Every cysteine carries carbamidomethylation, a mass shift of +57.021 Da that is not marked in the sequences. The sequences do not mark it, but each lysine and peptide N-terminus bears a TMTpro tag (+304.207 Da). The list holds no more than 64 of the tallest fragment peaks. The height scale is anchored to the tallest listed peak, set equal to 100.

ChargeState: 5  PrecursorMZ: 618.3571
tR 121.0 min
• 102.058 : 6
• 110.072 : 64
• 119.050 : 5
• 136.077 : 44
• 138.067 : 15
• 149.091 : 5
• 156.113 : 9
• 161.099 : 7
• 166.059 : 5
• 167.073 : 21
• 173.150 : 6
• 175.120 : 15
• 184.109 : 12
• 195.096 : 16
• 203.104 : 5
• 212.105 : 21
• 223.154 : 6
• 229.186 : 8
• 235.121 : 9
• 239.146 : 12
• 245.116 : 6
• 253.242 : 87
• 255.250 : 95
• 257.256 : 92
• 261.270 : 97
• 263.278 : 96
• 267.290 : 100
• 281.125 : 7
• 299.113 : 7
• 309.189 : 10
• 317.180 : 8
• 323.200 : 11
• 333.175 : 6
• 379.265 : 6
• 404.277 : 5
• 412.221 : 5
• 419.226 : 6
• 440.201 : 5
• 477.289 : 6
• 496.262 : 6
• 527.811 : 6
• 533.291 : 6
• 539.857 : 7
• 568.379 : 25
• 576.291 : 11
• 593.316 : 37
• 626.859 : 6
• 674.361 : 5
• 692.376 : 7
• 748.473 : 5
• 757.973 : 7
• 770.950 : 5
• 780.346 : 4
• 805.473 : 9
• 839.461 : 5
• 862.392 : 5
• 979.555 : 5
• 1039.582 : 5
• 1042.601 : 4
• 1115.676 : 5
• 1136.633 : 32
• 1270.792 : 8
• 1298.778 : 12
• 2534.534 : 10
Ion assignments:
m/z 175.120: y1 +R
m/z 496.262: y4 +PSH
m/z 593.316: y5 +P
m/z 692.376: y6 +V
m/z 805.473: y7 +L
m/z 1039.582: y9 +PH
m/z 1136.633: y10 +P
m/z 539.857: b4^2+
m/z 568.379: b5^2+ +G
m/z 1298.778: b6 +Y
m/z 770.950: b8^2+ +EL
m/z 576.291: y5-NH3
m/z 674.361: y6-H2O
m/z 412.221: internal-LPNS
m/z 110.072: imm. H
m/z 136.077: imm. Y
Candidate sequences:
1. IKLDGYELPNSLPPHLVPPSHR (99%)
Mods: only the fixed ones
Elemental formula: C130[13C]14H229N33[15N]4O37
Calculated mass: 3086.7526 Da
Bond coverage: 11 of 21
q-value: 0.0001
Measured neutral mass: 3086.749 Da
Order not fixed by the main ion series: I1-D4, E7-L8, P9-L12, P14-H15, P19-H21

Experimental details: The biological source of the sample is Cricetulus griseus. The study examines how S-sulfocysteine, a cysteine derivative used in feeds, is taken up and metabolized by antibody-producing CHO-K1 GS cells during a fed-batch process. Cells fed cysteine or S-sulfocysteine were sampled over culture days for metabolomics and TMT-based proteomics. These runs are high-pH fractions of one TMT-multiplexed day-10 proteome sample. Protein digestion was performed with trypsin. Source instrument: timsTOF Pro.